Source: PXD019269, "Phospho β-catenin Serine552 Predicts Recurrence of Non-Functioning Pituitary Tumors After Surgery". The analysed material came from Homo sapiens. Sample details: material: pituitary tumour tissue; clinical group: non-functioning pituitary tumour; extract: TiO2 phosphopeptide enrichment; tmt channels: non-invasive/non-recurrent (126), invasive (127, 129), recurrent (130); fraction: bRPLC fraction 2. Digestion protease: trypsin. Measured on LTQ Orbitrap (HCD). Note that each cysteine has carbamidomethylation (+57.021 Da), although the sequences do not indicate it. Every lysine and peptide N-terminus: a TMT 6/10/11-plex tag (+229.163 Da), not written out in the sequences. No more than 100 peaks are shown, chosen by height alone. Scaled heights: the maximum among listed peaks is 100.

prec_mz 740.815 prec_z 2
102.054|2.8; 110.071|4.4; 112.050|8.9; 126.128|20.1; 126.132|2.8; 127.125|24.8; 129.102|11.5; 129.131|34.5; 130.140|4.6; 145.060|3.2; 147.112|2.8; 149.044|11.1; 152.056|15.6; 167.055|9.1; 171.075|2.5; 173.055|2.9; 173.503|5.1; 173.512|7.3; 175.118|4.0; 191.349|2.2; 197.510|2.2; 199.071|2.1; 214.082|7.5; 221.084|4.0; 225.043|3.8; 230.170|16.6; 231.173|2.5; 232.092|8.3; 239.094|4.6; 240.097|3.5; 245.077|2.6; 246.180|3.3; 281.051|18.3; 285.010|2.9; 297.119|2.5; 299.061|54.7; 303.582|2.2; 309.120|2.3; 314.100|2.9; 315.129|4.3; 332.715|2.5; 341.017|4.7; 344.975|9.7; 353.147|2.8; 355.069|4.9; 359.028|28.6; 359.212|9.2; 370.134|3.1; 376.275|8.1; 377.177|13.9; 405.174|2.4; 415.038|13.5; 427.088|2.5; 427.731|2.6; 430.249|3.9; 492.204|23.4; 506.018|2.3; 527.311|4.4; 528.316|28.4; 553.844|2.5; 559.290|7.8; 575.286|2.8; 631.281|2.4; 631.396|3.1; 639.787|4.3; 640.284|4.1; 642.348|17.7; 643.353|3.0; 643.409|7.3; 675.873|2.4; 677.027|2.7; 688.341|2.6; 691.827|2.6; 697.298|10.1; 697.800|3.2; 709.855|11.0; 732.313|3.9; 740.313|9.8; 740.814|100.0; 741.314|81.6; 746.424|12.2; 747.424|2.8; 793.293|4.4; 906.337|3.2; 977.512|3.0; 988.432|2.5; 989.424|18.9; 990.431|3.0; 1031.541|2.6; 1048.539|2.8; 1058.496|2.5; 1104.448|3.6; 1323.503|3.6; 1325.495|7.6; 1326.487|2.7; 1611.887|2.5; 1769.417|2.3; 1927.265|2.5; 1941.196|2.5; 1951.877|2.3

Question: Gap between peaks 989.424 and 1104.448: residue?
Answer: The spacing of 115.024 matches aspartate (D), whose residue mass is 115.027.

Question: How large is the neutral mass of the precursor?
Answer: With 1.00728 as the proton mass, (m/z − 1.00728) × 2 = 1479.615 Da.

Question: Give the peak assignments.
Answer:
* 377.177 = y3 +RDS
* 492.204 = y4 +D
* 793.293 = y7 +GED
* 359.212 = b1 +E
* 430.249 = b2 +A
* 559.290 = b3 +E
* 989.424 = b7
* 1104.448 = b8 +D
* 740.814 = precursor(2+)
* 102.054 = imm. E
* 230.170 = cleaved tag
* 126.128 = reporter
* 126.132 = reporter
* 127.125 = reporter
* 129.131 = reporter
* 130.140 = reporter
* 231.173 = cleaved tag 13C
* 741.314 = precursor(2+) 13C
* 990.431 = b7 13C

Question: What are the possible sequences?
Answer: EAEEGEDDRDS
Estimated confidence: almost certain, 99%

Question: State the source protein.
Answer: Heterogeneous nuclear ribonucleoprotein C-like 1 (HNRNPCL1, O60812), residues 276 to 286 (shared; other genes: 1).

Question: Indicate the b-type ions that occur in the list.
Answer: b1, b2, b3, b7 and b8.

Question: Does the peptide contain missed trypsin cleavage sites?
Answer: 1 missed: after R9.

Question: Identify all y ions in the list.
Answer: y3, y4 and y7.